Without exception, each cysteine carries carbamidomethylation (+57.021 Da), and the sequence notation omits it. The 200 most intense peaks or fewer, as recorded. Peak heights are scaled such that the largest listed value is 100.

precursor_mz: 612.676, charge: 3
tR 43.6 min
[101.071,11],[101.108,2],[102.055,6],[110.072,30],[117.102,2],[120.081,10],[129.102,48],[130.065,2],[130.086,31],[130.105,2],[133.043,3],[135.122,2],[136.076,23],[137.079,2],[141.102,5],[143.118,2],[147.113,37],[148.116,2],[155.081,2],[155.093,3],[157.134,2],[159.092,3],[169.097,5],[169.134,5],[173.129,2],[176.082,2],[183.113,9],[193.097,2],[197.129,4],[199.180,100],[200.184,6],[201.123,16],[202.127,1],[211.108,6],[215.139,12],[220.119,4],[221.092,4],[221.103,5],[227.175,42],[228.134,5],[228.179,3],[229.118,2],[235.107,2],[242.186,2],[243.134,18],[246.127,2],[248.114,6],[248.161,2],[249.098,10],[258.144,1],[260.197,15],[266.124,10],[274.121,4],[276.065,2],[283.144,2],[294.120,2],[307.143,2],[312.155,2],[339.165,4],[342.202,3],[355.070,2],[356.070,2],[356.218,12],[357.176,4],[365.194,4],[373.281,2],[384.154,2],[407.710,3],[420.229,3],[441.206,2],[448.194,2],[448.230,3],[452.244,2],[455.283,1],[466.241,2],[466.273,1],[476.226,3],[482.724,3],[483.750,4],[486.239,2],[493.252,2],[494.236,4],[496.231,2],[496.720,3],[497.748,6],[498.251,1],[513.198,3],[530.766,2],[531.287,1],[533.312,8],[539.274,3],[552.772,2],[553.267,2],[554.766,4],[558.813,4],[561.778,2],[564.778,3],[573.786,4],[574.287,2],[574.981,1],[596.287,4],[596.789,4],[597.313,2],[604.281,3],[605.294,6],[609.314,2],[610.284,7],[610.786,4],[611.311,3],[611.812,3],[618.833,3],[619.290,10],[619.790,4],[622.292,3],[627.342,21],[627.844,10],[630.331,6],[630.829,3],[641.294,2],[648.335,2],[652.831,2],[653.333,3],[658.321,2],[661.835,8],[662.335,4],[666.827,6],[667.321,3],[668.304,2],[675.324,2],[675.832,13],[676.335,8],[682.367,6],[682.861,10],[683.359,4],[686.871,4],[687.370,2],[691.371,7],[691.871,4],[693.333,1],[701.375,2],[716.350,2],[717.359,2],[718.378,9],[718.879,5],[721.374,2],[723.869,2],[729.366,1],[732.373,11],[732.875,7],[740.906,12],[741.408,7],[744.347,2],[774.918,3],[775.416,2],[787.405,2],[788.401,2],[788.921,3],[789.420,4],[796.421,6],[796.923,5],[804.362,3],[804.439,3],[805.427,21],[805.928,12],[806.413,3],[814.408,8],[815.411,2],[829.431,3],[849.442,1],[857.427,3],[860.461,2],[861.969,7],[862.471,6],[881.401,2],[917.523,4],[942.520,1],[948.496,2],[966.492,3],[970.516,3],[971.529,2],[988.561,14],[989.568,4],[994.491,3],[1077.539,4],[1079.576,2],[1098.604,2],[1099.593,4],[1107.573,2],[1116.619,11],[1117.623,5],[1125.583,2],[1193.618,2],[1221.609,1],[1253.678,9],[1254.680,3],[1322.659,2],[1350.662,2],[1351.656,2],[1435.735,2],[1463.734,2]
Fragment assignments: y1 +K at 147.113; y2 +I at 260.197; y3 +L at 373.281; y4 +C at 533.312; y5 +D at 648.335; y6 +R at 804.439; y7 +L at 917.523; y8 +A at 988.561; y9 +Q at 1116.619; y9 2+ at 558.813; y10 +H at 1253.678; y10 2+ at 627.342; y11 2+ +Q at 691.371; y12 2+ +V at 740.906; y13 2+ +E at 805.427; y14 2+ +L at 861.969; y14 3+ at 574.981; b2 +LL at 227.175; b3 +E at 356.218; b4 +V at 455.283; b12 at 1463.734; b12 2+ at 732.373; b13 2+ +L at 788.921; y1-H2O at 129.102; y1-NH3 at 130.086; y2-H2O at 242.186; y5-H2O at 630.331; y9-H2O at 1098.604; y9-NH3 at 1099.593; y10-NH3 2+ at 618.833; y11-H2O 2+ at 682.367; y11-NH3 2+ at 682.861; y13-H2O 2+ at 796.421; a2 at 199.180; EV-CO internal at 201.123; EV-H2O internal at 211.108; LE-CO internal at 215.139; VQ internal at 228.134; EV internal at 229.118; LE internal at 243.134; CL-CO internal at 246.127; QH internal at 266.124; CL internal at 274.121; DC internal at 276.065; EVQ-H2O internal at 339.165; LEV internal at 342.202; EVQ internal at 357.176; VQH internal at 365.194; VQHQ internal at 493.252; EVQH internal at 494.236; immonium Q at 101.071; immonium K at 101.108; immonium E at 102.055; immonium H at 110.072; immonium C(cam) at 133.043; y1-H2O isotope at 130.105; y1 isotope at 148.116; a2 isotope at 200.184; EV-CO internal isotope at 202.127; b2 isotope at 228.179; y10 2+ isotope at 627.844; y11-NH3 2+ isotope at 683.359; y11 2+ isotope at 691.871; b12 2+ isotope at 732.875; y12 2+ isotope at 741.408; b13 2+ isotope at 789.420; y13-H2O 2+ isotope at 796.923; y13 2+ isotope at 805.928; y14 2+ isotope at 862.471; y8 isotope at 989.568; y9 isotope at 1117.623; y10 isotope at 1254.680
Candidates:
  LLEVQHQALRDCLIK: 99%
Modifications: only the fixed ones | Chemical formula: C80H138N24O23S | Theoretical neutral mass: 1835.0087 Da | Share of listed intensity explained: 63% | Source protein: Unconventional myosin-VIIb (Myo7b, Q99MZ6) | Protein positions: 358-372 | Protein's organism: Mus musculus | Measured neutral mass: 1835.006 Da

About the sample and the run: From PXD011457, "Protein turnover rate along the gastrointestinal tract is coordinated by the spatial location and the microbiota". Biological source: Mus musculus. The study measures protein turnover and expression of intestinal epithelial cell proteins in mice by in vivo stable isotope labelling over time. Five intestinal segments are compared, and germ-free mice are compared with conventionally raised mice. Sample conditions: fraction: SAX fraction pH 3. Digested with trypsin. The fragments were produced by HCD.